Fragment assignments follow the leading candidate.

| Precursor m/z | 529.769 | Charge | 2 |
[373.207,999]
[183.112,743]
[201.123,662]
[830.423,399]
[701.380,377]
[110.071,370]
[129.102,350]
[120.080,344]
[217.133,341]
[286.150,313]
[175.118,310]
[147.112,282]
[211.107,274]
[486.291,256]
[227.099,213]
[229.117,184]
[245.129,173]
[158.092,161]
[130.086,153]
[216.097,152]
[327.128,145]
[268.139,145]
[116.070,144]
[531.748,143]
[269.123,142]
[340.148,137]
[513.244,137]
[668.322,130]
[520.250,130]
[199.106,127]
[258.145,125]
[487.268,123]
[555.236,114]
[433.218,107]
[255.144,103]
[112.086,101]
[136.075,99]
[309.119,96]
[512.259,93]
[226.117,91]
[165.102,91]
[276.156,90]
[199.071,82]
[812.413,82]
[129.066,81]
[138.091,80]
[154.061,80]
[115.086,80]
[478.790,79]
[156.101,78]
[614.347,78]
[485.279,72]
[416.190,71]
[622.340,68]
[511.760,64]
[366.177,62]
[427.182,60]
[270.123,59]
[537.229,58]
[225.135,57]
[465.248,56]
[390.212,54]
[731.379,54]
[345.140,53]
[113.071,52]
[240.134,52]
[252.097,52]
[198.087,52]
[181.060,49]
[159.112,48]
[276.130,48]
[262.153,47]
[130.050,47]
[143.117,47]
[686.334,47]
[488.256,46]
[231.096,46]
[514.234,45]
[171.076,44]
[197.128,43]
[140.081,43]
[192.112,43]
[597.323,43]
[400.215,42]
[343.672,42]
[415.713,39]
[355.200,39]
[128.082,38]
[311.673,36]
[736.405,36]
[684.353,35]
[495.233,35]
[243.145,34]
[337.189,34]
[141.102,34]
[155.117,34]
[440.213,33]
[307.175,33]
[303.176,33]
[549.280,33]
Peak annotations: y(1) +K = 147.112, y(2) +E = 276.156, y(3) +P = 373.207, y(4) +L = 486.291, y(5) +Q = 614.347, y(6) +S = 701.380, y(7) +E = 830.423, y(7)++ = 415.713, y(8)++ +V = 465.248, b(2) +EV = 229.117, b(6) = 686.334, y(1)-H2O = 129.102, y(1)-NH3 = 130.086, y(2)-H2O = 258.145, y(3)-H2O = 355.200, y(5)-NH3 = 597.323, y(6)-NH3 = 684.353, y(7)-H2O = 812.413, b(2)-H2O = 211.107, b(3)-H2O = 340.148, b(4)-H2O = 427.182, b(5)-H2O = 555.236, b(6)-H2O = 668.322, a(2) = 201.123, ESQ-H2O internal = 327.128, ESQ internal = 345.140
Proposed peptide: EVESQLPEK (0.99)
PTMs: none
Chemical formula: C45H75N11O18
Calculated mass: 1057.5292 Da
Bonds covered: 8 of 8
Protein match: SWI/SNF-related matrix-associated actin-dependent regulator of chromatin subfamily A member 2 (SMARCA2, P51531)
Protein positions: 953-961
Organism: Homo sapiens
Neutral mass: 1057.523 Da
Order not fixed by the main ion series: none

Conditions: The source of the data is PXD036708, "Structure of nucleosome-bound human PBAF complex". Species: Homo sapiens. Structural study of the recombinant 13-subunit human PBAF chromatin remodeling complex bound to an in vitro acetylated nucleosome in the ADP-BeF3 state. Cross-linking mass spectrometry of the PBAF-nucleosome complex supported cryo-EM model building; the three runs are repeat injections of one cross-linked sample. Sample details: strain: Expi293F; material: purified recombinant PBAF complex bound to acetylated nucleosome; treatment: DSS cross-linking with ADP-BeF3. Protein cleavage by trypsin. Acquired on Q Exactive with HCD.